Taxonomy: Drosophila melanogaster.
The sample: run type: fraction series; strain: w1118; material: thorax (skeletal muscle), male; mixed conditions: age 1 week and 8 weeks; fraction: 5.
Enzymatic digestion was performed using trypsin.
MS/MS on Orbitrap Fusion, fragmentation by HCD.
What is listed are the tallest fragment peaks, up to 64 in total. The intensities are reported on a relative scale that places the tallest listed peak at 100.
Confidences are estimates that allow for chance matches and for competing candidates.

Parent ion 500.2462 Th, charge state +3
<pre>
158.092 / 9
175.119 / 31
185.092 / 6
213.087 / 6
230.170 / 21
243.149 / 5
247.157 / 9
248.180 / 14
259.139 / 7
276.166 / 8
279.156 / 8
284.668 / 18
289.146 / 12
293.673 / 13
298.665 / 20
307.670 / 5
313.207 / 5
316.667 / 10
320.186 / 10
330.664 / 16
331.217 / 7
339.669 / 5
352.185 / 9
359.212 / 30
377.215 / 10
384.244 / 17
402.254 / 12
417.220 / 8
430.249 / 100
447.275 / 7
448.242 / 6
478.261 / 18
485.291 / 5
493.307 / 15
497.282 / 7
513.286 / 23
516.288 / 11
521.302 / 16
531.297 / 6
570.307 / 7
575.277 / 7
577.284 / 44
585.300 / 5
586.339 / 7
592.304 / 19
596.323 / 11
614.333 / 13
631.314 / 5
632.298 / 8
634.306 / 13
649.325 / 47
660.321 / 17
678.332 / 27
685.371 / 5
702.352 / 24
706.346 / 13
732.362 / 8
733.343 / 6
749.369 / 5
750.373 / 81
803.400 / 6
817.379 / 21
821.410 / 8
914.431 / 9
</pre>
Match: [TMT6plex]-EAM[Oxidation]TATGNTTTR (0.90)
Modified residues: a TMT 6/10/11-plex tag on the N-terminus and oxidation on M3
Monoisotopic mass: 1497.7296 Da
Bond coverage: 11 of 11
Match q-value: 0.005
Protein match: Uncharacterized protein, isoform G (Dmel\CG12065, A0A6H2EDG9)
Neutral mass: 1497.717 Da
Order not fixed by the main ion series: none
What each peak is: 430.249: b2 | 750.373: y7 | 649.325: y6 | 577.284: b3 | 175.119: y1 | 359.212: b1 | 678.332: b4 | 513.286: b3-CH4SO | 230.170: whole tag | 592.304: y5 | 478.261: y4 | 660.321: b4-H2O | 614.333: b4-CH4SO | 402.254: a2 | 377.215: y3 | 158.092: y1-NH3 | 276.166: y2 | 732.362: y7-H2O | 632.298: y6-NH3 | 821.410: y8 | 259.139: y2-NH3 | 575.277: y5-NH3 | 331.217: a1 | 733.343: y7-NH3 | 803.400: y8-H2O | 749.369: b5 | 685.371: b5-CH4SO | 631.314: y6-H2O